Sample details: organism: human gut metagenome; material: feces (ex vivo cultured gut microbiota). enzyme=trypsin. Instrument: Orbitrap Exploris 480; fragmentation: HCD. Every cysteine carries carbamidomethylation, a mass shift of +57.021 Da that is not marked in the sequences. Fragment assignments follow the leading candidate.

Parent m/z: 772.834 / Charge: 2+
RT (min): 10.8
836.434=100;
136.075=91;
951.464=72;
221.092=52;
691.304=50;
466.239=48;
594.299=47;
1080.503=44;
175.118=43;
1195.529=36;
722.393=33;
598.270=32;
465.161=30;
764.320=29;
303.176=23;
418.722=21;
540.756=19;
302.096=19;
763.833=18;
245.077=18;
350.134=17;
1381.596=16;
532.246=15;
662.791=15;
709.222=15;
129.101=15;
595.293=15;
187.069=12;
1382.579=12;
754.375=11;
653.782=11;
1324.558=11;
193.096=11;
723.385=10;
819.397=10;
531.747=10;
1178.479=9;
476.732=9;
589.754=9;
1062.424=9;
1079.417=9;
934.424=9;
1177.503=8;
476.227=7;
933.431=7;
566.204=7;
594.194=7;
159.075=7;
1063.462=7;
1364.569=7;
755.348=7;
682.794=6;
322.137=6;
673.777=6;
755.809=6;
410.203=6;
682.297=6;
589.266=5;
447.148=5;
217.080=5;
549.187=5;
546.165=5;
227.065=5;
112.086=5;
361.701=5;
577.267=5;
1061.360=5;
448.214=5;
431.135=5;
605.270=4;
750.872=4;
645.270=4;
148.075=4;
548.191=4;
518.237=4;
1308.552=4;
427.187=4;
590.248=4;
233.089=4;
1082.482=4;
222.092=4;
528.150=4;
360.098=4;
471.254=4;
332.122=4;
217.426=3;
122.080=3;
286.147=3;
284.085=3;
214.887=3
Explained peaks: y1 +R (175.118), y2 +Q (303.176), y3 +Y (466.239), y4 +Q (594.299), y5 +K (722.393), y6 +N (836.434), y6²⁺ (418.722), y7 +N(deam) (951.464), y8 +E (1080.503), y8²⁺ (540.756), y9 +D (1195.529), y9²⁺ (598.270), y10²⁺ +E (662.791), y11 +G (1381.596), y11²⁺ (691.304), b2 +YG (221.092), b3 +E (350.134), b4 +D (465.161), b6 +EN(deam) (709.222), b9 +NKQ (1079.417), y2-NH3 (286.147), y4-NH3 (577.267), y8-H2O²⁺ (531.747), y8-NH3²⁺ (532.246), y9-H2O²⁺ (589.266), y9-NH3²⁺ (589.754), y10-H2O²⁺ (653.782), y11-NH3 (1364.569), y11-H2O²⁺ (682.297), y11-NH3²⁺ (682.794), b3-H2O (332.122), b4-H2O (447.148), a2 (193.096), a3 (322.137), precursor-H2O²⁺ (763.833), precursor-NH3²⁺ (764.320), int(GE-CO) (159.075), int(GE) (187.069), int(ED-CO) (217.080), int(ED-H2O) (227.065), int(ED) (245.077), int(GED-H2O) (284.085), int(GED) (302.096), imm. R-NH3 (112.086), imm. Y (136.075)
Best hit: YGEDEN(deam)NKQYQR, probability 99%
Elemental formula: C64H93N19O26 | Calculated mass: 1543.6539 Da | Explained intensity: 78%